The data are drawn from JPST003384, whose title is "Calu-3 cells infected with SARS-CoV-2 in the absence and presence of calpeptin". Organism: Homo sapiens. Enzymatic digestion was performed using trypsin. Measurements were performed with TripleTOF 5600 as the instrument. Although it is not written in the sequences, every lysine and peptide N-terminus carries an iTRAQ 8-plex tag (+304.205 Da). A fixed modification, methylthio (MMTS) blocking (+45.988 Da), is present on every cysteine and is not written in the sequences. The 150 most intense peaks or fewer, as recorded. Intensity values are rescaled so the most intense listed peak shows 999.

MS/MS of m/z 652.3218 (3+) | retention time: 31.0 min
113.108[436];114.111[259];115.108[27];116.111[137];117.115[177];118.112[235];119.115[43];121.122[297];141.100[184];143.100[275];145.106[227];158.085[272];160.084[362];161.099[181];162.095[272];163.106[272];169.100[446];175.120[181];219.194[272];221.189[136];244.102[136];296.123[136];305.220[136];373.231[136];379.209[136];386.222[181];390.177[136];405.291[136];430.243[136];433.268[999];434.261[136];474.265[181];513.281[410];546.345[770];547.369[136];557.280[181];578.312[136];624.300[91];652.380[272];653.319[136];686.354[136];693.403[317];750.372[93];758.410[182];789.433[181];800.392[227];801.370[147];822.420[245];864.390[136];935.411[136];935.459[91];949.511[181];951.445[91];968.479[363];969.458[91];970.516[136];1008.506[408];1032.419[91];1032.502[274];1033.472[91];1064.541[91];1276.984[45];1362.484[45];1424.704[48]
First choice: QLM[+15.9949]ETPANEM[+15.9949]TPTR 99%
Calculated mass: 1953.9443 Da
Precursor mass error: -0.4 ppm
Matched intensity: 37%
Protein's organism: Homo sapiens
Precursor neutral mass: 1953.944 Da
Fragment matches: b1 at 433.268; b2 at 546.345; reporter at 113.108; y9-CH4SO at 968.479; b3 at 693.403; reporter at 121.122; reporter at 114.111; b4 at 822.420; reporter at 118.112; y1 at 175.120; y4 at 474.265; reporter at 117.115; reporter at 116.111; y7 at 864.390; y8 at 935.411; reporter at 119.115; reporter at 115.108